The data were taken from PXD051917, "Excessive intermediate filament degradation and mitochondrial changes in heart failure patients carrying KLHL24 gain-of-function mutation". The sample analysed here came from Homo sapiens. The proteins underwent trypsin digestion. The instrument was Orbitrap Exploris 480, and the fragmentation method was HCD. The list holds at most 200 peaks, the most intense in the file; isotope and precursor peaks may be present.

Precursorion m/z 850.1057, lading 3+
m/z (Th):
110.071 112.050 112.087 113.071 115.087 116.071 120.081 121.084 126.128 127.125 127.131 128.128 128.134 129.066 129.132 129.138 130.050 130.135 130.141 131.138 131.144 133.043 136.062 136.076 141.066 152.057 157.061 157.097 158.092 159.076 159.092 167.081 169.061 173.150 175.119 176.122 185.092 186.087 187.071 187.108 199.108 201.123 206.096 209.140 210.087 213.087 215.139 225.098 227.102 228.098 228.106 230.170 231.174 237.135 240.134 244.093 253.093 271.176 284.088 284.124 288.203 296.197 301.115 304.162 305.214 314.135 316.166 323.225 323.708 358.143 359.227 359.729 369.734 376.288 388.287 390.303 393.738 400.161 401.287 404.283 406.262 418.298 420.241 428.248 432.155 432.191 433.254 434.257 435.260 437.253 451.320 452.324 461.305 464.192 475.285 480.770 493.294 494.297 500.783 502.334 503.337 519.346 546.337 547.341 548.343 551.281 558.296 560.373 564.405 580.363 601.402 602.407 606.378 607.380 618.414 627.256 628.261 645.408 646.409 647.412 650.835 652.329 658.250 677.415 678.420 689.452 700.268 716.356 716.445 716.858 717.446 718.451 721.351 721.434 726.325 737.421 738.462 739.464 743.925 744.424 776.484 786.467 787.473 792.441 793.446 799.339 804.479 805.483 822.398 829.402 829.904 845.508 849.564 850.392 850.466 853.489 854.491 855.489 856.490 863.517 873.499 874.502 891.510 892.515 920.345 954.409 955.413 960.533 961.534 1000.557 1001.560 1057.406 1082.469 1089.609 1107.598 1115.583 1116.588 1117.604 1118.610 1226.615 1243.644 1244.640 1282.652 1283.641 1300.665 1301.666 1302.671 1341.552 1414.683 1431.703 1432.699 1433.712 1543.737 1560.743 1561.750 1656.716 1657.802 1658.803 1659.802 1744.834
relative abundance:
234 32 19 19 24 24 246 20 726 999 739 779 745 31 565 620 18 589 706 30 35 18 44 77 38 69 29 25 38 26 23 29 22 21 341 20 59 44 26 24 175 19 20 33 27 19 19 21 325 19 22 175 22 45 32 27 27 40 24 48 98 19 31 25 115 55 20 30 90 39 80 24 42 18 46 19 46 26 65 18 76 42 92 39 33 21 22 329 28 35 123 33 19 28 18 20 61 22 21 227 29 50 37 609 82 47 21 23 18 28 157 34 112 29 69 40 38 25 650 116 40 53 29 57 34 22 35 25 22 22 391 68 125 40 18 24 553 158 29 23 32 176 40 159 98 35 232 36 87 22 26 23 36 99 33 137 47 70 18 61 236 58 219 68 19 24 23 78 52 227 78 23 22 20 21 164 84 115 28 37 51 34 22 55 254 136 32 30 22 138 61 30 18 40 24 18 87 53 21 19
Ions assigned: imm H = 110.071, imm R-NH3 = 112.087, imm F = 120.081, imm F 13C = 121.084, reporter ion = 126.128, reporter ion = 127.125, reporter ion = 127.131, reporter ion = 128.128, reporter ion = 128.134, reporter ion = 129.132, reporter ion = 129.138, reporter ion = 130.135, reporter ion = 130.141, reporter ion = 131.138, reporter ion = 131.144, int. AS-H2O = 141.066, int. SP-CO = 157.097, y1-NH3 = 158.092, int. AS = 159.076, int. SP-H2O = 167.081, y1 = 175.119, y1 13C = 176.122, int. SP = 185.092, int. GQ = 186.087, int. PE-CO = 199.108, int. VT = 201.123, int. HV-CO = 209.140, int. TL = 215.139, int. DH-CO = 225.098, int. PE = 227.102, int. PE 13C = 228.106, int. HV = 237.135, int. QD = 244.093, int. DH = 253.093, y2-NH3 = 271.176, y2 = 288.203, int. GQD = 301.115, cleaved tag = 305.214, int. SPE = 314.135, int. PEM = 358.143, y6++ = 369.734, int. FDH = 400.161, y3 = 401.287, a1 = 406.262, int. MGQD = 432.155, b1 = 434.257, b1 13C = 435.260, y8++ = 500.783, y4 = 502.334, y4 13C = 503.337, a2 = 519.346, b2 = 547.341, b2 13C = 548.343, y9++ = 558.296, y5 = 601.402, y5 13C = 602.407, a3 = 618.414, b3 = 646.409, b3 13C = 647.412, y11++ = 650.835, int. PEMGQD = 658.250, a4 = 689.452, y12++ = 716.356, y12++ 13C = 716.858, b4 = 717.446, b4 13C = 718.451, y6-NH3 = 721.434, y6 = 738.462, y6 13C = 739.464, a5 = 776.484, b5-H2O = 786.467, b5-H2O 13C = 787.473, b5 = 804.479, b5 13C = 805.483, y14++ = 829.402, y14++ 13C = 829.904, y7 = 853.489, y7 13C = 854.491, a6 = 863.517, b6-H2O = 873.499, b6-H2O 13C = 874.502, b6 = 891.510, b6 13C = 892.515, y8 = 1000.557, y8 13C = 1001.560, a8 = 1089.609, y9 = 1115.583, y9 13C = 1116.588, b8 = 1117.604, b8 13C = 1118.610, y10-NH3 = 1226.615, y10 = 1243.644, y10 13C = 1244.640, y11-H2O = 1282.652, y11-NH3 = 1283.641, y11 = 1300.665, y11 13C = 1301.666, y11 13C2 = 1302.671, y12-NH3 = 1414.683, y12 = 1431.703, y12 13C = 1432.699, y12 13C2 = 1433.712, y13 = 1560.743, y13 13C = 1561.750, y14 = 1657.802, y14 13C = 1658.803, y14 13C2 = 1659.802, y15 = 1744.834
Candidate: [+304.2071]-ELVASSPEMGQDFDHVTLLR (almost certain)
Bond coverage: 19 of 19; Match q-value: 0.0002; Organism: Homo sapiens; Neutral mass: 2547.295 Da